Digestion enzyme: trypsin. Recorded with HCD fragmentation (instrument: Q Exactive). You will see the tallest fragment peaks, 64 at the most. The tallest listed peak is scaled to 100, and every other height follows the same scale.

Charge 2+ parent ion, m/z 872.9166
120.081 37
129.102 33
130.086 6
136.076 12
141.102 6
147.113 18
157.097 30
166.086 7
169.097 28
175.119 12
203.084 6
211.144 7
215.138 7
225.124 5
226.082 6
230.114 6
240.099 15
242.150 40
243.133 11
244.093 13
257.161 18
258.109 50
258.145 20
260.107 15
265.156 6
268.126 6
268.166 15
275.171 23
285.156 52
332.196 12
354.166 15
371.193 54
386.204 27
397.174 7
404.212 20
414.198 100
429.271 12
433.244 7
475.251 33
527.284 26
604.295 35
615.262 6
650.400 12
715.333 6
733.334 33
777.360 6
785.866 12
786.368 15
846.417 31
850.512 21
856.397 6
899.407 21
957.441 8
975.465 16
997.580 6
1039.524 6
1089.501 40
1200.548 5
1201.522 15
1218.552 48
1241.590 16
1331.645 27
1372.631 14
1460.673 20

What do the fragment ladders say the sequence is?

In neutral form, the 2+ precursor at m/z 872.9166 has a mass of 1743.819 Da.

y-ion ladder, read starting at the C-terminus, from H2O plus a proton (19.018):
y1 147.113: +128.095 = K
y2 275.171: +128.058 = Q
y3 404.212: +129.041 = E
y4 475.251: +71.039 = A
y5 604.295: +129.044 = E
y6 733.334: +129.039 = E
y7 846.417: +113.083 = L/I
y8 975.465: +129.048 = E
y9 1089.501: +114.036 = N
y10 1218.552: +129.051 = E
y11 1331.645: +113.093 = L/I
y12 1460.673: +129.028 = E
Remaining mass between the last y ion and MH+: 284.15 = possibly Q + R

Starting from a proton (1.007), the b series reads from the N-terminus:
b ion 157.097: +156.090 = possibly R, or G + V
b ion 285.156: +128.059 = Q
b ion 414.198: +129.042 = E
b ion 527.284: +113.086 = L/I
b ion 899.407: +372.123 = a gap that this step does not resolve

Result: (156.090 Da)QELENELEEAEQK, incomplete where a mass is shown. L = Leu or Ile.

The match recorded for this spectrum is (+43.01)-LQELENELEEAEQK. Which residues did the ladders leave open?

(+43.01)-L weighs 156.090, for the gap of 156.090.
Calculated mass 1743.816 Da; observed 1743.819 Da.

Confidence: 90%
Peak annotations:
a1	129.102
y1-NH3	130.086
y1	147.113
b1	157.097
int(EL-CO)	215.138
int(EL-H2O)	225.124
int(EN-H2O)	226.082
int(QE-CO)	230.114
int(QE-H2O)	240.099
int(EL)	243.133
int(EN)	244.093
a2	257.161
int(QE)	258.109
y2-NH3	258.145
b2-NH3	268.126
y2	275.171
b2	285.156
int(QEL)	371.193
a3	386.204
b3-NH3	397.174
y3	404.212
b3	414.198
y4	475.251
b4	527.284
y5	604.295
y6-H2O	715.333
y6	733.334
y13-H2O++	785.866
y13-NH3++	786.368
y7	846.417
b7	899.407
y8-H2O	957.441
y8	975.465
y9	1089.501
y10-H2O	1200.548
y10-NH3	1201.522
y10	1218.552
y11	1331.645
y12	1460.673